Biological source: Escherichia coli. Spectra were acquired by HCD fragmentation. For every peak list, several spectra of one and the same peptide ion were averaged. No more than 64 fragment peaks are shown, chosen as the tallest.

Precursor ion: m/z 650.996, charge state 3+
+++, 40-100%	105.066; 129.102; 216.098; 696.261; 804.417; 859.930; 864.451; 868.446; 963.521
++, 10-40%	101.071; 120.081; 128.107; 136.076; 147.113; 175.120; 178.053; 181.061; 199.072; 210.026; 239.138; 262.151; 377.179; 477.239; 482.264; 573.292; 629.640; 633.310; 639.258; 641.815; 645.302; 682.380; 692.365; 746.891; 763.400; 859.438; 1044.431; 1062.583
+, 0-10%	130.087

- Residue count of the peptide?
  Peptide length = 18 residues.

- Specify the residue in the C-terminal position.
  The residue is arginine (R).

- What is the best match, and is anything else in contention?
  SQQDESTLVVTASKQSSR
Conf.: 99%

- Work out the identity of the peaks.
  101.07: Imm-Q, 175.12: y1, 199.07: b2-NH3, 216.10: b2, 262.15: y2, 477.24: y4, 482.26: y9(2+), 682.38: y13(2+), 692.37: y6, 746.89: y14(2+), 763.40: y7, 804.42: y15(2+), 859.44: y16-H2O(2+), 859.93: y16-NH3(2+), 864.45: y8, 868.45: y16(2+), 963.52: y9, 1062.58: y10

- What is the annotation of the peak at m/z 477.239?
  The annotation at m/z 477.239 is y4, which stands for the last 4 residues (QSSR), charge 1+.

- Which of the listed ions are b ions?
  b2.

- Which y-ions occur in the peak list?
  y1, y2, y4, y6, y7, y8, y9, y10, y13, y14, y15 and y16.